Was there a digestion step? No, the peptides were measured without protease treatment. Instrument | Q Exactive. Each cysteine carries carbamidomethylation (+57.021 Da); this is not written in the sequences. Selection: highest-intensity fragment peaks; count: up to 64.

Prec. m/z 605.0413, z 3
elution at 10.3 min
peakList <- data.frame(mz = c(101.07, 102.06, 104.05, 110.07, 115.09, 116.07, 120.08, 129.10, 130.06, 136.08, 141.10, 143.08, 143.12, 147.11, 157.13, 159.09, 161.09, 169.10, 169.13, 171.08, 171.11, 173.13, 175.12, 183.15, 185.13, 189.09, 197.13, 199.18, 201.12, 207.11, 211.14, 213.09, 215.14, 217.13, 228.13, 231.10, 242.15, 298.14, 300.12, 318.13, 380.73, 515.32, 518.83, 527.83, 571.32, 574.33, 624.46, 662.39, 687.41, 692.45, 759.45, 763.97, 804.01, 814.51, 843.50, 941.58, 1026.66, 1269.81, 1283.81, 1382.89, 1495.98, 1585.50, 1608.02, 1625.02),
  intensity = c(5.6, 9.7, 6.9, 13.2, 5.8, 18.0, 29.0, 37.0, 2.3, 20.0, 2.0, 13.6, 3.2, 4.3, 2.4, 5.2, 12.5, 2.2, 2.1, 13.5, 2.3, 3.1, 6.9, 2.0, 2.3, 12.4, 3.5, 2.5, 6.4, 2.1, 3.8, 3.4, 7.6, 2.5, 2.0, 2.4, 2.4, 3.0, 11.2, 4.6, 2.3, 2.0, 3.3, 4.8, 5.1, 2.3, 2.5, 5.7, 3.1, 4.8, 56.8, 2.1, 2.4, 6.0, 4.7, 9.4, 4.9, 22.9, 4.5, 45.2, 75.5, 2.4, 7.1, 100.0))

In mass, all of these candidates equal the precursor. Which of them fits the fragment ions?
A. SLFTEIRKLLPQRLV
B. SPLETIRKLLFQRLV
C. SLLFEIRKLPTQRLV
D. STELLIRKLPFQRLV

D = STELLIRKLPFQRLV. Matched b and y ions: 2 for A, 2 for B, 2 for C and 11 for D.

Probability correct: 99%
Assignments: 515.32 [y4]; 662.39 [y5]; 759.45 [y6]; 1269.81 [y10]; 1382.89 [y11]; 1495.98 [y12]; 1625.02 [y13]; 189.09 [b2]; 318.13 [b3]; 941.58 [b8]; 527.83 [b9^2+]; 804.01 [y13-18^2+]; 171.08 [b2-18]; 300.12 [b3-18]; 518.83 [b9-18^2+]; 161.09 [a2]; 183.15 [internal LP-28]; 211.14 [internal LP]; 213.09 [internal TE-18]; 231.10 [internal TE]; 101.07 [imm Q]; 102.06 [imm E]; 120.08 [imm F]